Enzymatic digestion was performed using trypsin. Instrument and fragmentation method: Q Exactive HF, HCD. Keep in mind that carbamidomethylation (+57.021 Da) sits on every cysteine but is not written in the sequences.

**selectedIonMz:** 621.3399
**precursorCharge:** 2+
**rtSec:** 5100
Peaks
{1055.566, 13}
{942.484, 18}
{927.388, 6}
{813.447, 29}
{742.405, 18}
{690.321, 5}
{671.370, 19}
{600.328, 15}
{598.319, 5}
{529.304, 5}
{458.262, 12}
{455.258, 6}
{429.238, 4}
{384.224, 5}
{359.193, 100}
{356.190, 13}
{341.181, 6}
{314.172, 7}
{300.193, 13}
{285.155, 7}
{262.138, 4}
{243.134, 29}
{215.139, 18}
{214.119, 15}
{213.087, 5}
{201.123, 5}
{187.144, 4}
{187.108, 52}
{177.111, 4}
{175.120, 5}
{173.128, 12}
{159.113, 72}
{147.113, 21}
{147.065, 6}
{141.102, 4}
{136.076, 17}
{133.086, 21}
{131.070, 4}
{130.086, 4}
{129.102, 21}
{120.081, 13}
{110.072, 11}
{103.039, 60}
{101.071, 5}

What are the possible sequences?
- SVLEAAAAVPDKA (prob. 99%)

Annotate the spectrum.
529.30 -> y5 | 600.33 -> y6 | 671.37 -> y7 | 742.41 -> y8 | 813.45 -> y9 | 942.48 -> y10 | 1055.57 -> y11 | 187.11 -> b2 | 300.19 -> b3 | 429.24 -> b4 | 201.12 -> y2-NH3 | 159.11 -> a2 | 214.12 -> AAA internal | 285.16 -> AAAA internal | 314.17 -> LEA internal | 341.18 -> PDK internal

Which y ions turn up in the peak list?
y5, y6, y7, y8, y9, y10 and y11.

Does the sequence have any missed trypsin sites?
Yes: after K12 (1 in all).